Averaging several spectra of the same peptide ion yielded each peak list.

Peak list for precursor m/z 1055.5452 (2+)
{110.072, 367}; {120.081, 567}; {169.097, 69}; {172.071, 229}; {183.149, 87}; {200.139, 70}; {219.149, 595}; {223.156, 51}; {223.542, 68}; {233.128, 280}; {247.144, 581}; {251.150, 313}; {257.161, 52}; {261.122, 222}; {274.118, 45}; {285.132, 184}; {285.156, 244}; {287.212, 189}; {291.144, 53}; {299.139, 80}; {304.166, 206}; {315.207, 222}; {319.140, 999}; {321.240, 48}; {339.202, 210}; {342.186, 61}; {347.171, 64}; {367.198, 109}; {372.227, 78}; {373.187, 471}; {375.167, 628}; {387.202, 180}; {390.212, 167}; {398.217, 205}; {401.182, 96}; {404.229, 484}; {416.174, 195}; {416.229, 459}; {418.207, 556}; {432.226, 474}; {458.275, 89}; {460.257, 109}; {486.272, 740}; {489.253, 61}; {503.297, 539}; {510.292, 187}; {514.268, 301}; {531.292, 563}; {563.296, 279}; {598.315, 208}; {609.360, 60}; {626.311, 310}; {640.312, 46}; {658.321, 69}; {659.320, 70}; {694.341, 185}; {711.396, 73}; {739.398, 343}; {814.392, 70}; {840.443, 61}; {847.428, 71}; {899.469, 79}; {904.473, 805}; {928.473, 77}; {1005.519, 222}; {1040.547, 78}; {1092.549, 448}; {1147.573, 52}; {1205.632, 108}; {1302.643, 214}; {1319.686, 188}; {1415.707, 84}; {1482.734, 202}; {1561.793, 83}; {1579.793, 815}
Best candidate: VFGNLPYNISTPLMFHLF (prob. 99%)
Molecular formula: C103H148N22O24S
Share of listed intensity explained: 74%
Species: Escherichia coli
Residues whose order the peaks leave open: V1-F2, P12-L13, H16-F18
Identified fragments:
mz,ion
416.229,y3 +HLF
563.296,y4 +F
694.341,y5 +M
904.473,y7 +PL
1005.519,y8 +T
1092.549,y9 +S
1205.632,y10 +I
1319.686,y11 +N
1482.734,y12 +Y
1579.793,y13 +P
247.144,b2 +VF
304.166,b3 +G
418.207,b4 +N
531.292,b5 +L
398.217,y3-H2O
1302.643,y11-NH3
1561.793,y13-H2O
401.182,b4-NH3
514.268,b5-NH3
219.149,a2
390.212,a4
503.297,a5
172.071,internal GN
223.156,internal HL-CO
233.128,internal PY-CO
251.150,internal HL
261.122,internal PY
285.132,internal FH
285.156,internal GNL
319.140,internal FGN
342.186,internal PLM
375.167,internal PYN
416.174,internal MFH
432.226,internal FGNL
489.253,internal PLMF
626.311,internal PLMFH
739.398,internal PLMFHL
110.072,immonium H
120.081,immonium F

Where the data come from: The origin of the sample is Escherichia coli. Spectra were acquired by HCD fragmentation.